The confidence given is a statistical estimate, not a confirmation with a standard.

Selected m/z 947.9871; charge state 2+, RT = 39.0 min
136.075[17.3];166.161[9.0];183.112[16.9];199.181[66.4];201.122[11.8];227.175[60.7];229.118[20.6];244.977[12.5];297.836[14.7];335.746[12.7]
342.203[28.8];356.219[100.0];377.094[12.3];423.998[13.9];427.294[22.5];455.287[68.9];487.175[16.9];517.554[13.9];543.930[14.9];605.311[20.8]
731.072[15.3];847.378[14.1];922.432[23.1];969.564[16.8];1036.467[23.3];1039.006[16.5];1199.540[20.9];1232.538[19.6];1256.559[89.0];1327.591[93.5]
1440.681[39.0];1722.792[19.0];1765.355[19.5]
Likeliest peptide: LIEVIAGYNTTDETVEK
P(correct): 99%
Precursor error: +1.3 ppm
Protein match: 3-hydroxybutyryl-CoA dehydrogenase (HMP0721_1665, E6MHW0)
Taxon: Pseudoramibacter alactolyticus
Observed mass: 1893.960 Da
Order not shown by the fragments: T10-D12, E13-K17
Interpreted peaks: Imm-Y (136.075); int. TV-H2O (183.112); a2 (199.181); int. TV (201.122); b2 (227.175); int. EV (229.118); int. IEV (342.203); b3 (356.219); b4 (455.287); y5 (605.311); y8 (922.432); y9 (1036.467); y10 (1199.540); y11 (1256.559); y12 (1327.591); y13 (1440.681)

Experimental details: Species listed for the study: Anaerostipes caccae and Pseudoramibacter alactolyticus. Experimental condition: material: cells; time: mid-exponential phase. Protein digestion was performed with trypsin. Instrument: Q Exactive, HCD.